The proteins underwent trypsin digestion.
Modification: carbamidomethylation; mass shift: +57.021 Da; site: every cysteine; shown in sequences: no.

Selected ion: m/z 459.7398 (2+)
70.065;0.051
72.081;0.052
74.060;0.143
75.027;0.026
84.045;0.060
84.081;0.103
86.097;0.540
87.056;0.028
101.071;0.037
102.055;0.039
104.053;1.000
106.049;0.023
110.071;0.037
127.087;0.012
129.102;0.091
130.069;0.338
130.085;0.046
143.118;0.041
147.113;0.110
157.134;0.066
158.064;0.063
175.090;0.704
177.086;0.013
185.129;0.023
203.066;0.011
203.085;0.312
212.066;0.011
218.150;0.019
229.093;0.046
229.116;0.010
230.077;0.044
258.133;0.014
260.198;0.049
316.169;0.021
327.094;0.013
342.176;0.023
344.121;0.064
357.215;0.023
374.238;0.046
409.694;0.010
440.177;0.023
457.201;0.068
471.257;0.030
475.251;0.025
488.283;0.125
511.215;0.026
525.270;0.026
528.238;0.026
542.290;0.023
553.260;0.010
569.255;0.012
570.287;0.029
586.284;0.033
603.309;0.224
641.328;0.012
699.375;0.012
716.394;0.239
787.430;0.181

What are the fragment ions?
104.053 is imm M, 175.090 is a2, 86.097 is imm L/I, 203.085 is b2, 716.394 is y6, 603.309 is y5, 787.430 is y7, 488.283 is y4, 147.113 is y1, 84.081 is imm K-NH3, 129.102 is y1-H2O, 457.201 is int. LDNN, 157.134 is int. AL-CO, 344.121 is int. DNN, 260.198 is y2, 130.085 is y1-NH3, 374.238 is y3, 229.093 is int. NN, 230.077 is int. DN, 586.284 is y5-NH3, 471.257 is y4-NH3, 87.056 is imm N, 342.176 is int. NNL, 185.129 is int. AL, 357.215 is y3-NH3, 316.169 is b3, 229.116 is int. LD

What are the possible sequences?
MALDNNLK (confidence 0.99)

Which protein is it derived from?
5'-nucleotidase, lipoprotein e(P4) family (RGC63_07010, A0A293V141, Helicobacter pylori), residues 54 to 61 (shared; other genes: 35).